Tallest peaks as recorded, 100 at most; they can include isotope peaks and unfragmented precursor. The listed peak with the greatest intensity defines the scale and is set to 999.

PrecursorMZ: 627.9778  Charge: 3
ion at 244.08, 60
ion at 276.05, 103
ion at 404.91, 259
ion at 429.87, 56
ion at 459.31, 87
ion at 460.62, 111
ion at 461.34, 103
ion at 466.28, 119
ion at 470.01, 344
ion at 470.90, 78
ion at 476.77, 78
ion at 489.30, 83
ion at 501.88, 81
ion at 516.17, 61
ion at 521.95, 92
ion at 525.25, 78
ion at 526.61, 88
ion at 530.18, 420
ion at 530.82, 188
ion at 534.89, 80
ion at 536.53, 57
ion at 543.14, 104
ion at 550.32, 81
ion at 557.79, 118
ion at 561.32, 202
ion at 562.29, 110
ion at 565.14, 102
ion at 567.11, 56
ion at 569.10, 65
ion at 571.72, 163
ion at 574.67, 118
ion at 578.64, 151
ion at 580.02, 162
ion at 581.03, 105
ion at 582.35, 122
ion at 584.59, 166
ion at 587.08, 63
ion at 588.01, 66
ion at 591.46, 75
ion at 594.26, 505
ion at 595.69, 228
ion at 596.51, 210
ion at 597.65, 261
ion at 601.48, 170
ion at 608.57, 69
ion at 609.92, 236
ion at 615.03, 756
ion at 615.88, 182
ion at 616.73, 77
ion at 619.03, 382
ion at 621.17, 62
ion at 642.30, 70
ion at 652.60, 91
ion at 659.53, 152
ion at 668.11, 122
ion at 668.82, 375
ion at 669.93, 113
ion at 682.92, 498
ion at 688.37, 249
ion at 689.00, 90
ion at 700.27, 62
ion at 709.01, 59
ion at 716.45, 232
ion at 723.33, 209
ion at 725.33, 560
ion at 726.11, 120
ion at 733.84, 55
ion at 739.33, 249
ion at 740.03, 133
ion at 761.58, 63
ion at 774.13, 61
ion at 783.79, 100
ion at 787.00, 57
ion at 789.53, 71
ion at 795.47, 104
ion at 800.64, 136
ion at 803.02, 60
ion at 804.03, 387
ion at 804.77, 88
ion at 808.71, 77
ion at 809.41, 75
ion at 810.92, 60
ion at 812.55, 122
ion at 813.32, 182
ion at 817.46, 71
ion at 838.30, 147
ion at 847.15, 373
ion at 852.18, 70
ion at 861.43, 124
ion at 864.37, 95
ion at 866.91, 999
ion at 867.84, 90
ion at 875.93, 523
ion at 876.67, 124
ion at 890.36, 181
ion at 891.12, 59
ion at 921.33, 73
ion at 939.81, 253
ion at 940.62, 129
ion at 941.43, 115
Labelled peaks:
- 276.05: b2
- 459.31: b7^2
- 466.28: y4
- 561.32: y10^2 or y5-H2O
- 615.03: b10-H2O^2
- 619.03: y11^2
- 652.60: b11^2
- 682.92: y12^2
- 709.01: b12^2
- 723.33: y7
- 739.33: y13^2
- 804.03: y14^2
- 861.43: y15^2
Putative peptide: C[+57.0215]DEIKDRIESGIYAGR
How sure: near certain, 99%
Other candidates: nothing close
Modified residues: carbamidomethylation on C1
Chemical formula: C78H128N24O28S
Mass error: +3.5 ppm
Bond coverage: 9 of 15
From protein: Carboxynorspermidine dehydrogenase (C8U37_12522, A0A2T5IAU4)
Position in protein: 40-55
Protein's organism: Trichococcus patagoniensis
Stretches of unproven order: D6-R7, I8-E9, S10-G11, Y13-R16

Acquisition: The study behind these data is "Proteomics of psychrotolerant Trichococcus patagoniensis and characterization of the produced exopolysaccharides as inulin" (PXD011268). Sample organism: Trichococcus patagoniensis. The sample: strain: DSM 18806T; material: cells; treatment: growth at 30 °C; extract: French press lysate, in-gel tryptic digest; fraction: gel slice b. Proteins were cut into peptides with trypsin. Fragmentation by CID; spectra measured on LTQ Orbitrap. Low-resolution MS/MS; allow 0.5 m/z on fragment masses.